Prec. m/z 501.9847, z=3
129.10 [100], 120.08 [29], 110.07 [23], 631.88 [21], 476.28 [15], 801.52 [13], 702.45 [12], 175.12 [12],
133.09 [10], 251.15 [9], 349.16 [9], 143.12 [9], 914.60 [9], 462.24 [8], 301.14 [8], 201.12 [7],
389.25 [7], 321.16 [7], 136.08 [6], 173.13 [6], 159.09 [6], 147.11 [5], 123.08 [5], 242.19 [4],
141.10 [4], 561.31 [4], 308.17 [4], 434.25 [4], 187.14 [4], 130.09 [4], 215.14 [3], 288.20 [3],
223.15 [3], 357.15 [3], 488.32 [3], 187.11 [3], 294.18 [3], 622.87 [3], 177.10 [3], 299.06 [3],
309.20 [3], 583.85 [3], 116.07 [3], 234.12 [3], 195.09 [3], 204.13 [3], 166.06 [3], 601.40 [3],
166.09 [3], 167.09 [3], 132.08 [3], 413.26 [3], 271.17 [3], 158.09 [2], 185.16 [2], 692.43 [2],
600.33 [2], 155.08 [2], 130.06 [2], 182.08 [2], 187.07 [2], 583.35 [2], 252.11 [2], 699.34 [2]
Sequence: LKPGGHLVTLVTLR [0.99]
Elemental formula: C69H122N20O17
Peak identities: [(110.07, "immonium H"), (158.09, "y1-17"), (175.12, "y1"), (242.19, "b2"), (252.11, "internal GGH"), (271.17, "y2-17"), (288.20, "y2"), (308.17, "internal GHL"), (349.16, "internal PGGH"), (389.25, "y3"), (462.24, "internal PGGHL"), (488.32, "y4"), (561.31, "internal PGGHLV"), (583.35, "y11^2+"), (583.85, "y11^2+ isotope"), (601.40, "y5"), (622.87, "y12-18^2+"), (631.88, "y12^2+"), (702.45, "y6"), (801.52, "y7"), (914.60, "y8")]

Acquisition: The proteins underwent trypsin digestion. MS2 fragmentation method: HCD.